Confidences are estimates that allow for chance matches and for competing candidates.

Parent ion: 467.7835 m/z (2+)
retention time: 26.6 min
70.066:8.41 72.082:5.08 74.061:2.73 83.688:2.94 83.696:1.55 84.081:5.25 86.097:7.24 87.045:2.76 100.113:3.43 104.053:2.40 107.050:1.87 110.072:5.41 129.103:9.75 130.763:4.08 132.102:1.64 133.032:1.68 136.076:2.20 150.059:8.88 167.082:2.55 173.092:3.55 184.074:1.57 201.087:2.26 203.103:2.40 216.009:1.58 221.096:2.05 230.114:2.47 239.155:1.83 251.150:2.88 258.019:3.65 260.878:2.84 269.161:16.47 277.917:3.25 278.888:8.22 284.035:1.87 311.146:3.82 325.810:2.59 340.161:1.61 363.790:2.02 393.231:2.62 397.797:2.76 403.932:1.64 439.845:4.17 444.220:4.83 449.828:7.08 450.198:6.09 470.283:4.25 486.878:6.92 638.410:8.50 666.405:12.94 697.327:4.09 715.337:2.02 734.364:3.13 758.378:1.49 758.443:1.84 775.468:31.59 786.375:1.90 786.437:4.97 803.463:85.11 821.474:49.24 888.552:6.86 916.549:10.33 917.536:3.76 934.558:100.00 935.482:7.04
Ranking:
#1 NRAKPVHL (confidence 90%)
Modified residues: none
Chemical formula: C41H71N15O10
Share of listed intensity explained: 58%
Cleavages seen: 3 of 7
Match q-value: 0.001
Residues the ladder does not order: N1-K4, P5-V6
Ions assigned: y1 at 132.10 | y2 at 269.16 | b4 at 470.28 | b6 at 666.41 | b7 at 803.46 | y2-H2O at 251.15 | b7-NH3 at 786.44 | b7-H2O++ at 393.23 | a6 at 638.41 | a7 at 775.47 | precursor at 934.56 | Imm-P at 70.07 | Imm-V at 72.08 | Imm-K-NH3 at 84.08 | Imm-L/I at 86.10 | Imm-H at 110.07

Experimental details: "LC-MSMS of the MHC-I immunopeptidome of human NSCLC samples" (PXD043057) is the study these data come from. Origin (species): Homo sapiens. Sample details: material: lung tumor tissue; clinical group: non-small cell lung carcinoma; extract: MHC class I immunoprecipitation (W6/32), eluted peptides. The peptides went into the measurement without being digested by a protease. The spectra were recorded on orbitrap.